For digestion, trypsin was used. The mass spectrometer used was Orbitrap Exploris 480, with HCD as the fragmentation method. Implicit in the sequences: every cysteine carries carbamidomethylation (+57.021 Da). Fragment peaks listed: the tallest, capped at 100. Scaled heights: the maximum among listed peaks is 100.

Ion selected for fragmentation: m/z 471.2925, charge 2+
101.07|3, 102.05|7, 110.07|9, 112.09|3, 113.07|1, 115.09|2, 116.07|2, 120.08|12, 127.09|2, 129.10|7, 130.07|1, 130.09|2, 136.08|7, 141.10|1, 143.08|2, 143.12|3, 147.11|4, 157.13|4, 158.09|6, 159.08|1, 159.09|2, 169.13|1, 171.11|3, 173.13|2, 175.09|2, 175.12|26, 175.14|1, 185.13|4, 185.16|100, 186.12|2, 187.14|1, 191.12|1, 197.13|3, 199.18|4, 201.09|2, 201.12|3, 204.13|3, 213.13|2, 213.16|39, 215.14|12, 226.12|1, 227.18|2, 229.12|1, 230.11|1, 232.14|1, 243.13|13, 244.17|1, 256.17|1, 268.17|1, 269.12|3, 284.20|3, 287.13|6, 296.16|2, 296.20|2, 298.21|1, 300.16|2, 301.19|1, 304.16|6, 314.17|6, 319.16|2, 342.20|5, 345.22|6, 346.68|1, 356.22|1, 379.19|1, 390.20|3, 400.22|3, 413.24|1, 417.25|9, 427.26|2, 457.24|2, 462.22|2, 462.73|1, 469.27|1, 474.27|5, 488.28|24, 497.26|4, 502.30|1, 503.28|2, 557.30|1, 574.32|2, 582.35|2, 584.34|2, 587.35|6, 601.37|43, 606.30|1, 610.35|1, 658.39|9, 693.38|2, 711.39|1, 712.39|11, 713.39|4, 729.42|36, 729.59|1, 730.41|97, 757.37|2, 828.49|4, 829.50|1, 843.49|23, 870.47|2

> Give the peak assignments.
y1 175.12, y3 345.22, y4 474.27, y5 587.35, y6 658.39, y7 729.42, y8 828.49, b2 213.16, b3 284.20, y1-NH3 158.09, y4-NH3 457.24, y7-NH3 712.39, a2 185.16, internal AAL 256.17, internal ALE-H2O 296.16, internal LEG 300.16, internal ALE 314.17, immonium E 102.05, immonium R-NH3 112.09

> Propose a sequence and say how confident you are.
LVAALEGLR
Estimated probability: 0.99
Looks chimeric with: VLELALER/2 at m/z 471.78, with y2 304.16, b3 342.20, y3 417.25, y4 488.28, y5 601.37, y6 730.41, y7 843.49